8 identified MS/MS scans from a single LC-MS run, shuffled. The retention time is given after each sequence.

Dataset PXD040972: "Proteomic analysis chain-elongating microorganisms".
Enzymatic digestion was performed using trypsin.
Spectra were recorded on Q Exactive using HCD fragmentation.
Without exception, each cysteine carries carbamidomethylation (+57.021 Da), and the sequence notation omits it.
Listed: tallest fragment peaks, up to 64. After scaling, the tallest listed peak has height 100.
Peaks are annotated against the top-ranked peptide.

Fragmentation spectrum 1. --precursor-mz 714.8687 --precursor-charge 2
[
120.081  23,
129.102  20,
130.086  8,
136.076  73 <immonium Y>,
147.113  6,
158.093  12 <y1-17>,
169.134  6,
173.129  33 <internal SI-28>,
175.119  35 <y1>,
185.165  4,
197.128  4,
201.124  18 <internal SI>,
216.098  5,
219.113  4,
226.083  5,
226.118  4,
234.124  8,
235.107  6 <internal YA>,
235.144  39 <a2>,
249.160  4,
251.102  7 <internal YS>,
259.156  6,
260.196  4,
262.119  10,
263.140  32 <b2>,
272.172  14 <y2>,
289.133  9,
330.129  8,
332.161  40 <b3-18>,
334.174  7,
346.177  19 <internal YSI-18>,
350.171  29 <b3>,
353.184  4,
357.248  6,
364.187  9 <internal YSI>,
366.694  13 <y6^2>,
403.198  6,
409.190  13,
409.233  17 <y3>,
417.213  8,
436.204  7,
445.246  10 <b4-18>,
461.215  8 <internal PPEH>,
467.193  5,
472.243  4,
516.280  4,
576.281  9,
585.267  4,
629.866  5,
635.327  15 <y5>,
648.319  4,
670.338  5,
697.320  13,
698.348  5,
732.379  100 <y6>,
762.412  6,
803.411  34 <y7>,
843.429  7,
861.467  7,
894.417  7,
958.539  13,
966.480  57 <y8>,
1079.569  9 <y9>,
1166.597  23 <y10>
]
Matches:
1. VYSIYAPPEHPR (0.99)
Eluted at 45.5 min

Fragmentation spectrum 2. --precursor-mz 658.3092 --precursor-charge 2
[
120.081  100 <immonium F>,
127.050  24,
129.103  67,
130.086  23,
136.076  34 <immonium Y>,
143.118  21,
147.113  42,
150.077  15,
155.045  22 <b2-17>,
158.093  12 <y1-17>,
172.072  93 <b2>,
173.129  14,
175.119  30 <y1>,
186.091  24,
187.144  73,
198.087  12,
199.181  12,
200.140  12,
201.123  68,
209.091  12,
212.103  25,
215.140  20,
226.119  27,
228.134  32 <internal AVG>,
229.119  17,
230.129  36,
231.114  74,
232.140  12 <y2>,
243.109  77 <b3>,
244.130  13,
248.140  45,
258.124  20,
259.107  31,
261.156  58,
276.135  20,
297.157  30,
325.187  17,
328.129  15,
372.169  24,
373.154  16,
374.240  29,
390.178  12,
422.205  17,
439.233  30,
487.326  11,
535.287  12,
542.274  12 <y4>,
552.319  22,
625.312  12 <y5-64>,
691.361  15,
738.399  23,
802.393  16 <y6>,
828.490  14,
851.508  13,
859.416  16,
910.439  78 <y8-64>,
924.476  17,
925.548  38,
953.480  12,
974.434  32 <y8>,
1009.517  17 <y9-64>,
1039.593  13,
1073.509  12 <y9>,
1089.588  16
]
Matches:
1. GNAVGDLM(ox)FYGR (0.99)
Eluted at 70.4 min

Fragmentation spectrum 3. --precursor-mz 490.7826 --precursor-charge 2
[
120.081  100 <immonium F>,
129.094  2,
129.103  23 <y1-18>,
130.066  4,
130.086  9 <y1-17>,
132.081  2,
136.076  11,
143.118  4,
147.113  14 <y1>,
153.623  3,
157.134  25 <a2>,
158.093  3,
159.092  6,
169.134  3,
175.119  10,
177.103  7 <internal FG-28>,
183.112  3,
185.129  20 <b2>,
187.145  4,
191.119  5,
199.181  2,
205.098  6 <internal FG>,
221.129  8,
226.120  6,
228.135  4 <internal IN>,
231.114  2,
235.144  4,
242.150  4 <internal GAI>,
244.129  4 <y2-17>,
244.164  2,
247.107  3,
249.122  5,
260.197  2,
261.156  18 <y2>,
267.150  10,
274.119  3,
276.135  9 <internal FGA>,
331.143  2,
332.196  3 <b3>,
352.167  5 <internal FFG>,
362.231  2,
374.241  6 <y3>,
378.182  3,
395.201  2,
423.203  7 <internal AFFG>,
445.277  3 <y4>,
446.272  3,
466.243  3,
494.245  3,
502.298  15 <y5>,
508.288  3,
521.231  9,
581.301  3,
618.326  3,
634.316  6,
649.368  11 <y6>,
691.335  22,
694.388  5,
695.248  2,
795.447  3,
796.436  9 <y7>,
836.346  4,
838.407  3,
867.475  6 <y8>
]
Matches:
1. IAFFGAINK (0.99)
Eluted at 77.0 min

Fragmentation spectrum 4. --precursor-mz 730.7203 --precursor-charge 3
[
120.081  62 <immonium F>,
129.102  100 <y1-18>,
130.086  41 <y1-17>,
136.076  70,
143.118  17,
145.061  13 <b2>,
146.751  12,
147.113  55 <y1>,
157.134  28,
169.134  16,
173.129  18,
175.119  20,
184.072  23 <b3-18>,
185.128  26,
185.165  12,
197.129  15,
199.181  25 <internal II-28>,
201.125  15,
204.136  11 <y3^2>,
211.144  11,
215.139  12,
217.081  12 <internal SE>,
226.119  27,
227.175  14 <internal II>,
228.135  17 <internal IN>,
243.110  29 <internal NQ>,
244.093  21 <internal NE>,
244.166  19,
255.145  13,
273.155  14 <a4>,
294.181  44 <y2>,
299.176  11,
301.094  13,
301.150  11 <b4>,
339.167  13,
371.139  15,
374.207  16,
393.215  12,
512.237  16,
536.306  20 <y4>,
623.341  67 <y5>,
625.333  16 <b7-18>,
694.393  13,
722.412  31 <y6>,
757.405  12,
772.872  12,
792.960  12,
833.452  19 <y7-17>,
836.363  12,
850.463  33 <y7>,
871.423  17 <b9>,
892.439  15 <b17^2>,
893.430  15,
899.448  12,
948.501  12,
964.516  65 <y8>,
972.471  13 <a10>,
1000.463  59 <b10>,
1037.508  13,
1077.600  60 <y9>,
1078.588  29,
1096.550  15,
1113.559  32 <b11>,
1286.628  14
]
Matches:
1. GSGVDKVNNEIINQVSELFK (0.99)
Eluted at 113.9 min

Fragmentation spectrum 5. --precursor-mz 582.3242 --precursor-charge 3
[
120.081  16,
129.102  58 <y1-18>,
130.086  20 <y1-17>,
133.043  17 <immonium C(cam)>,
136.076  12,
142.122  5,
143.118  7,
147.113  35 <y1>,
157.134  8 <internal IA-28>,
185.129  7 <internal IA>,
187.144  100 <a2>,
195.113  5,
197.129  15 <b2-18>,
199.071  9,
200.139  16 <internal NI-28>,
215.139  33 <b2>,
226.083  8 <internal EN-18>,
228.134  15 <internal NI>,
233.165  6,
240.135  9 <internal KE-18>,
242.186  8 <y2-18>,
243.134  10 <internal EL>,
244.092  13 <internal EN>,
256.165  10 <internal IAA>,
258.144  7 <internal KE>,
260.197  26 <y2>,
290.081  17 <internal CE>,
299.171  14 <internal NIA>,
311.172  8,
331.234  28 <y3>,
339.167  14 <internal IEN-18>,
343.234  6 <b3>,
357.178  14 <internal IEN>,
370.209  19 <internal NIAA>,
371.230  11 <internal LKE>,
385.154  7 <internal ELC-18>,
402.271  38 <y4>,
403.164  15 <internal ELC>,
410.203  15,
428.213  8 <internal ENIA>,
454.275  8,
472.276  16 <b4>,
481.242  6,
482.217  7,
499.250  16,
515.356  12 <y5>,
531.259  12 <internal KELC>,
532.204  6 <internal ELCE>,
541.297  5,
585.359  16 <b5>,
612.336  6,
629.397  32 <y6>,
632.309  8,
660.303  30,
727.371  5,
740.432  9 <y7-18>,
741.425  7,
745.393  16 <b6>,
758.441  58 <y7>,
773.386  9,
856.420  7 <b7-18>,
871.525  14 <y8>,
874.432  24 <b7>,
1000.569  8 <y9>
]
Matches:
1. TLKELCEIENIAAIK (0.99)
Eluted at 99.9 min

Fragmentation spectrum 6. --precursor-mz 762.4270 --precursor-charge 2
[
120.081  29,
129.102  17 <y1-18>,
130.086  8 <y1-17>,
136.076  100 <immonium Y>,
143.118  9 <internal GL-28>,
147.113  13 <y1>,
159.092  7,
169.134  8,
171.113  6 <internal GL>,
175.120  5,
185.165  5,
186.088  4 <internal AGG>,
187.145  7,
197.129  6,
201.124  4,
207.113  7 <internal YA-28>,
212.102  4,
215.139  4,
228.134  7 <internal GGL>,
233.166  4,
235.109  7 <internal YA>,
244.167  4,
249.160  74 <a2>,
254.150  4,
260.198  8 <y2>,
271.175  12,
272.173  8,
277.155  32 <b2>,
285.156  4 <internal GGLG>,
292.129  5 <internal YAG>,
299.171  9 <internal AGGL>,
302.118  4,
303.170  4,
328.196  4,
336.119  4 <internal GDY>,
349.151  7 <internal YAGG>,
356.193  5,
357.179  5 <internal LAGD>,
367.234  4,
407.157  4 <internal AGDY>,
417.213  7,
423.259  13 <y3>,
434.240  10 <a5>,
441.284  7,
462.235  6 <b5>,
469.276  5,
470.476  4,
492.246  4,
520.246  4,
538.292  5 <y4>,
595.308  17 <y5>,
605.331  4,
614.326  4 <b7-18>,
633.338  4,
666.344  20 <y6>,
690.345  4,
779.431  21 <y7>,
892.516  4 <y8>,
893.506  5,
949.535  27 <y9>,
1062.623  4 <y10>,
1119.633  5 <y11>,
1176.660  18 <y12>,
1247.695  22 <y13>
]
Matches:
1. IYAGGLGILAGDYLK (0.99)
Eluted at 109.9 min

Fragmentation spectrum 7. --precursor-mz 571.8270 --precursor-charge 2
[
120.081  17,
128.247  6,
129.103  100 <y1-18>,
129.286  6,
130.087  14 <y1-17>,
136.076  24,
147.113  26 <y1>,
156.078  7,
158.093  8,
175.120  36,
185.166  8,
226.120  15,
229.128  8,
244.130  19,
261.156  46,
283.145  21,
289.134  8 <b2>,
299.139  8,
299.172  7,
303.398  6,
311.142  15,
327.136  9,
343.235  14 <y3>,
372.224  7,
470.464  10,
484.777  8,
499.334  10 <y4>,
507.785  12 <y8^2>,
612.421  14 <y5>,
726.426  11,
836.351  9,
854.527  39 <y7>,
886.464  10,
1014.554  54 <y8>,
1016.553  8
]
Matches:
1. KCNQIRPVK (0.99)
Eluted at 2.8 min

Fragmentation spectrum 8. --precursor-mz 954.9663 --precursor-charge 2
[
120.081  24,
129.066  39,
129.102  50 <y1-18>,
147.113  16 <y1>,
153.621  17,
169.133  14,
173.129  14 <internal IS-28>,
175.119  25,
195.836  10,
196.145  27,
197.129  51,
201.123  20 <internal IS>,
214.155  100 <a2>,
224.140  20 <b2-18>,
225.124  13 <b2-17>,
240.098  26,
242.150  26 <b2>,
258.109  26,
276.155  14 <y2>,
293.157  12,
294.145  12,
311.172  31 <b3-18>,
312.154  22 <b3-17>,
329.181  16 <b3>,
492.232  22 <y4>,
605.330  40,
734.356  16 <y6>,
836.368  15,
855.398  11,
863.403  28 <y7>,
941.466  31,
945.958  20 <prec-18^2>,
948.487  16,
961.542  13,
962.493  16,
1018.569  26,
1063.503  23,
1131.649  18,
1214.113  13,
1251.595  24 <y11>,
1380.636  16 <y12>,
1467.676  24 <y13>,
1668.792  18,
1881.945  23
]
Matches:
1. QISLSESTTVEELSEEK (0.99)
Eluted at 86.8 min